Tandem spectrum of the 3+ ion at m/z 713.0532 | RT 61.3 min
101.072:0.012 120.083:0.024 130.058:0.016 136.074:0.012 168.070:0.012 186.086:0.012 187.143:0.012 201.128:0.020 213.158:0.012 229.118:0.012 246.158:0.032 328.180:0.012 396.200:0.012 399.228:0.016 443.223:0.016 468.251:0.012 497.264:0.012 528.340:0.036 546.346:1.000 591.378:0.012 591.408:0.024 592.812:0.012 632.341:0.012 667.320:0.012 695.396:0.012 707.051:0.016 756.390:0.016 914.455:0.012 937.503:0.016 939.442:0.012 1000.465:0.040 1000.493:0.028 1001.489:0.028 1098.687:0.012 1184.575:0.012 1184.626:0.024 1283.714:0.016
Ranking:
1) QGLDLVDLVALSGSHTIGDAR | probable
Modifications: none | Formula: C91H153N27O32 | Monoisotopic mass: 2136.1175 Da | Bond coverage: 7 of 20 | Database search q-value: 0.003 | Measured neutral mass: 2136.138 Da | Order taken from the database: Q1-G2, L3-V6, D7-L8, A10-L11, S12-H15, T16-D19, A20-R21
Explained peaks:
y2+	246.16
y6+	632.34
y10+	1000.49
y12+	1184.63
y12++	592.81
y13+	1283.71
y15++	756.39
b2+	186.09
b4-H2O+	396.20
b19-H2O++	937.50
a1+	101.07
precursor-H2O+++	707.05
y10+ M+1	1001.49

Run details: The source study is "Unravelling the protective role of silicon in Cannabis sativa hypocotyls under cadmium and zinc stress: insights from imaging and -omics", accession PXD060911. Sample species: Cannabis sativa. Conditions of this sample: material: hypocotyl; treatment: control. Proteolysis: trypsin. Acquisition: CID on TripleTOF 6600.